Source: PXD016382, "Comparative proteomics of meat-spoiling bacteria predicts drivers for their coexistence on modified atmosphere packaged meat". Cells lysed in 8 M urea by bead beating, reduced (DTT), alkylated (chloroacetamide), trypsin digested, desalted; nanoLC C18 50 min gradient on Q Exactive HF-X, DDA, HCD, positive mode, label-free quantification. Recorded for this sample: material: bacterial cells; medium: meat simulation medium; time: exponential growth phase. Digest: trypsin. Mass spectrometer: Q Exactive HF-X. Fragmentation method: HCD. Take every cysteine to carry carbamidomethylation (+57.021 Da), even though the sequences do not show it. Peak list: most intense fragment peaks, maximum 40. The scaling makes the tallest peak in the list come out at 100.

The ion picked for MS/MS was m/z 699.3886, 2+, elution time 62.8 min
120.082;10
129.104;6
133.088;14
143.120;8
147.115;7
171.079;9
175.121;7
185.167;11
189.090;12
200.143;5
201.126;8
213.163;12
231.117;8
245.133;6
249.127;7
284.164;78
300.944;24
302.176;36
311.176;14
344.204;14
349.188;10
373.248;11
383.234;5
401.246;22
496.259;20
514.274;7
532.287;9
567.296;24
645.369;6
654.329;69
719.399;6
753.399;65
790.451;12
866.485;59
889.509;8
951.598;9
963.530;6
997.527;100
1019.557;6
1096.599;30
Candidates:
#1 STLVMLVSAFSSR (confidence 99%)
Calculated mass: 1396.7384 Da
Mass error: +17.3 ppm
Share of listed intensity explained: 82%
Cleavages seen: 10 of 12
From protein: S-adenosylmethionine:tRNA ribosyltransferase-isomerase (queA, A0A1D2KIQ1)
Residues: 303-315
Peak annotations: 120.082: F immonium, 171.079: b_2-H2O, 175.121: y_1, 185.167: LV-CO internal, 189.090: b_2, 213.163: LV internal, 231.117: VM internal, 245.133: ML internal, 284.164: b_3-H2O, 302.176: b_3, 344.204: LVM internal, 349.188: y_3, 373.248: a_4, 383.234: b_4-H2O, 401.246: b_4, 496.259: y_4, 514.274: b_5-H2O, 532.287: b_5, 567.296: y_5, 645.369: b_6, 654.329: y_6, 753.399: y_7, 866.485: y_8, 997.527: y_9, 1096.599: y_10